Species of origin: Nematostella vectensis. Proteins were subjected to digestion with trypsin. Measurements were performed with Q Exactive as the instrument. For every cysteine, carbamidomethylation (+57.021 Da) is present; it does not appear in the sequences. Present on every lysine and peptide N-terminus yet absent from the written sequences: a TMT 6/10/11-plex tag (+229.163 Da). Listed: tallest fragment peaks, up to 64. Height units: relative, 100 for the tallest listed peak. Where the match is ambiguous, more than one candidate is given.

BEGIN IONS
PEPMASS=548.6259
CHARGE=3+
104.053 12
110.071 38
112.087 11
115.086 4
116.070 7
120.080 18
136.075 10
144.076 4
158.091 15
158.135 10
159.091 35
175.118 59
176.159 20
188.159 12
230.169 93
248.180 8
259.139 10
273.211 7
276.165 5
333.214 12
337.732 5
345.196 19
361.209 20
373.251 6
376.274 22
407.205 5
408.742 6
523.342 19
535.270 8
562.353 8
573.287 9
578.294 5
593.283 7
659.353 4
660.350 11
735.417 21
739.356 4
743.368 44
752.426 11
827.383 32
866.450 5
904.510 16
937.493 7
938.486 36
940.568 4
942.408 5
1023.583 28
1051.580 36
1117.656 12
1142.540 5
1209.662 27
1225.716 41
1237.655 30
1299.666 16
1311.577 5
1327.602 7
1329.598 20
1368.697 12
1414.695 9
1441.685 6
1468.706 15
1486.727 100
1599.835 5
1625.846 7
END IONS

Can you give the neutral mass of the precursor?
With 1.00728 as the proton mass, (m/z − 1.00728) × 3 = 1642.856 Da.

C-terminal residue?
It is arginine (R).

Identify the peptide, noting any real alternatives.
DKDSFWMTR
Certainty: near certain
Competing matches: none

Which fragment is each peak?
104.053 = imm. M, 112.087 = imm. R-NH3, 120.080 = imm. F, 158.091 = y(1)-NH3, 159.091 = imm. W, 175.118 = y(1), 230.169 = cleaved tag, 259.139 = y(2)-NH3, 276.165 = y(2), 345.196 = b(1), 407.205 = y(3), 593.283 = y(4), 827.383 = y(6), 904.510 = b(4), 942.408 = y(7), 1023.583 = a(5), 1051.580 = b(5), 1209.662 = a(6), 1237.655 = b(6), 1299.666 = y(8), 1368.697 = b(7)

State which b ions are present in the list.
b1, b4, b5, b6 and b7.

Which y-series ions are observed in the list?
y1, y2, y3, y4, y6, y7 and y8.